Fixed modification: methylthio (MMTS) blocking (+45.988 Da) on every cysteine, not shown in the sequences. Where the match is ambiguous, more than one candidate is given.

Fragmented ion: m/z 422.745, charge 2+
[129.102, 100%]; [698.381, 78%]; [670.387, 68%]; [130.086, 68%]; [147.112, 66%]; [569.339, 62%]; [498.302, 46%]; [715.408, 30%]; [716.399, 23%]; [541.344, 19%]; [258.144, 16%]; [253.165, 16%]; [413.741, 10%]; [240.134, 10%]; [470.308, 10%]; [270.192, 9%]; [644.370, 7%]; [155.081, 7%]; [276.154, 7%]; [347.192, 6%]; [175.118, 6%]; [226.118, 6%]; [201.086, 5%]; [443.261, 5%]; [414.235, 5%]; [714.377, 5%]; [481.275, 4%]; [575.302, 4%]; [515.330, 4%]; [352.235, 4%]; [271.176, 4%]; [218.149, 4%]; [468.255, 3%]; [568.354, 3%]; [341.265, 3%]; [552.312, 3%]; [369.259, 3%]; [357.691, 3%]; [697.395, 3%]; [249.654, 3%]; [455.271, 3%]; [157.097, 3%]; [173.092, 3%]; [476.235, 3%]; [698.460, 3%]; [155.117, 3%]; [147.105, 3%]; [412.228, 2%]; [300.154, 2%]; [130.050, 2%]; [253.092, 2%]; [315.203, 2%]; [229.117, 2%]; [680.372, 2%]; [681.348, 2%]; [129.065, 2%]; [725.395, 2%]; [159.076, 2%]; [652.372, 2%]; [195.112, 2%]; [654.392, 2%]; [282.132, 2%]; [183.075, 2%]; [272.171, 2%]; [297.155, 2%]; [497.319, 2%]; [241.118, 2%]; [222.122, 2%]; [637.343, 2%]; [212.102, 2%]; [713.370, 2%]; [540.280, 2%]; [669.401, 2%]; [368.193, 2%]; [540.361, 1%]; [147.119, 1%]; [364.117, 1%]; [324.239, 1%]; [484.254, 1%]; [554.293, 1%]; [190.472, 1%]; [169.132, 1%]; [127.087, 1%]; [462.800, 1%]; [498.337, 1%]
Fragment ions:
147.11,y1
276.15,y2
347.19,y3
476.24,y4
575.30,y5
270.19,b2
369.26,b3
498.30,b4
249.65,b4(2+)
569.34,b5
698.38,b6
129.10,y1-H2O
130.09,y1-NH3
258.14,y2-H2O
714.38,y6-NH3
357.69,y6-NH3(2+)
253.17,b2-NH3
352.24,b3-NH3
481.28,b4-NH3
552.31,b5-NH3
680.37,b6-H2O
681.35,b6-NH3
341.27,a3
470.31,a4
541.34,a5
670.39,a6
413.74,parent-H2O(2+)
414.24,parent-NH3(2+)
173.09,internal-EA-CO
183.08,internal-EA-H2O
201.09,internal-EA
229.12,internal-VE
300.15,internal-VEA
Possible identities:
1) LRVEAEK 99%
PTMs: none
Cleavages seen: 5 of 6
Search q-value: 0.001
Precursor neutral mass: 843.475 Da
Stretches of unproven order: L1-R2

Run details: The sample was taken from Marchantia polymorpha. The enzyme used for digestion was trypsin. Spectra from Orbitrap Exploris 480, fragmentation method HCD.